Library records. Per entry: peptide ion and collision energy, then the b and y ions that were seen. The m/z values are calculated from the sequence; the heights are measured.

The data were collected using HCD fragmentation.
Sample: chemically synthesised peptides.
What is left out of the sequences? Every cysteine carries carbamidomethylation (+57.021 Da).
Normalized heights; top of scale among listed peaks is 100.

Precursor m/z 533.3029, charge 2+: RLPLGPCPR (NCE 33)
175.119 63 y1 / 270.192 18 b2 / 272.172 18 y2 / 398.710 21 y7 2+ / 480.329 12 b4
529.255 5 y4 / 537.351 23 b5 / 586.277 18 y5 / 699.361 6 y6 / 794.434 41 b7
796.413 100 y7 / 909.497 49 y8

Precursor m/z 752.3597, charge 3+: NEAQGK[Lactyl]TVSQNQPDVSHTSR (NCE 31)
175.119 60 y1 / 244.093 54 b2 / 262.151 16 y2 / 315.130 49 b3 / 343.683 5 y6 2+
350.667 3 b6 2+ / 363.199 11 y3 / 401.190 8 b7 2+ / 449.723 18 y8 2+ / 450.725 15 b8 2+
587.290 30 y5 / 615.291 5 b11 2+ / 634.803 3 y11 2+ / 686.358 13 y6 / 700.326 35 b6
727.853 12 y13 2+ / 778.377 19 y14 2+ / 801.374 10 b7 / 878.435 5 y15 2+ / 898.438 100 y8
900.442 25 b8 / 906.945 23 y16 2+ / 970.975 10 y17 2+ / 1026.496 17 y9 / 1115.533 6 b10
1140.539 3 y10 / 1268.598 12 y11

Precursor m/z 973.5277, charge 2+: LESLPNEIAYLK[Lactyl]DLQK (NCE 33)
147.113 46 y1 / 243.134 63 b2 / 275.171 7 y2 / 330.166 64 b3 / 503.282 20 y4
703.398 20 y5 / 752.406 10 y12 2+ / 816.483 18 y6 / 900.475 8 b15 2+ / 979.546 27 y7
1050.583 46 y8 / 1163.667 15 y9 / 1292.710 10 y10 / 1406.753 15 y11 / 1503.805 100 y12

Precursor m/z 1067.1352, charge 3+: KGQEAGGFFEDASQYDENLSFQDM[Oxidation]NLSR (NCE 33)
175.119 81 y1 / 262.151 18 y2 / 375.235 15 y3 / 489.278 17 y4 / 514.262 18 b5
751.340 31 y6 / 775.373 43 b8 / 879.399 59 y7 / 922.442 40 b9 / 1026.467 44 y8
1051.484 33 b10 / 1113.499 100 y9 / 1166.511 39 b11 / 1226.583 20 y10 / 1237.548 28 b12
1324.580 19 b13 / 1340.626 16 y11 / 1452.639 27 b14

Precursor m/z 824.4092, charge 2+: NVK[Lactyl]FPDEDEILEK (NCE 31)
147.113 7 y1 / 214.119 21 b2 / 276.155 6 y2 / 389.239 11 y3 / 414.235 100 b3
502.324 10 y4 / 509.230 1 b8 2+ / 544.261 9 y9 2+ / 561.303 5 b4 / 617.796 3 y10 2+
630.293 1 b10 2+ / 631.366 9 y5 / 717.854 1 y11 2+ / 746.393 4 y6 / 773.383 1 b6
875.436 7 y7 / 990.463 6 y8 / 1087.515 93 y9 / 1146.495 1 b9 / 1234.584 41 y10
1259.579 1 b10 / 1434.700 14 y11